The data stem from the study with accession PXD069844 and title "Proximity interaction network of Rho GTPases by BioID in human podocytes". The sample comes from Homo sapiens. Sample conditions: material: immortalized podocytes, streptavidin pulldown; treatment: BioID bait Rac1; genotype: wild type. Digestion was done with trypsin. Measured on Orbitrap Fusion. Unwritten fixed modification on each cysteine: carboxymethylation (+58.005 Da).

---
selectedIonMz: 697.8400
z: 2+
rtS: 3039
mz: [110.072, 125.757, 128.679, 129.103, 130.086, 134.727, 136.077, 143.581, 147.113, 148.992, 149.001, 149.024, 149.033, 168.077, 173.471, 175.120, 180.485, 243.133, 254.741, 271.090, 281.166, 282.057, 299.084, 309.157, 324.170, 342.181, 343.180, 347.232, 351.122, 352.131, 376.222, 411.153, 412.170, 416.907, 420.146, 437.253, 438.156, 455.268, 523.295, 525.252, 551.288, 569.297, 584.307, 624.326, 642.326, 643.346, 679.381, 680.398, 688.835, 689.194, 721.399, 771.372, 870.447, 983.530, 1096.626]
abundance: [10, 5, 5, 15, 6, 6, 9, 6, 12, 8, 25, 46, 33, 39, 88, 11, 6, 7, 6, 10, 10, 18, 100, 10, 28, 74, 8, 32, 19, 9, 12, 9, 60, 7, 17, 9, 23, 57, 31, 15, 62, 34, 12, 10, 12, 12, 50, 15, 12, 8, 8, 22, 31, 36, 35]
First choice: CHLLVEHETQK, confident, 99%
Chemical formula: C59H95N17O20S | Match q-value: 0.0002
Fragment annotation: 110.072 [imm. H], 129.103 [y1-H2O], 130.086 [y1-NH3], 147.113 [y1], 271.090 [a2], 299.084 [b2], 376.222 [y3], 412.170 [b3], 525.252 [b4], 624.326 [b5], 642.326 [y5], 688.835 [precursor-H2O++], 771.372 [y6], 870.447 [y7], 983.530 [y8], 1096.626 [y9]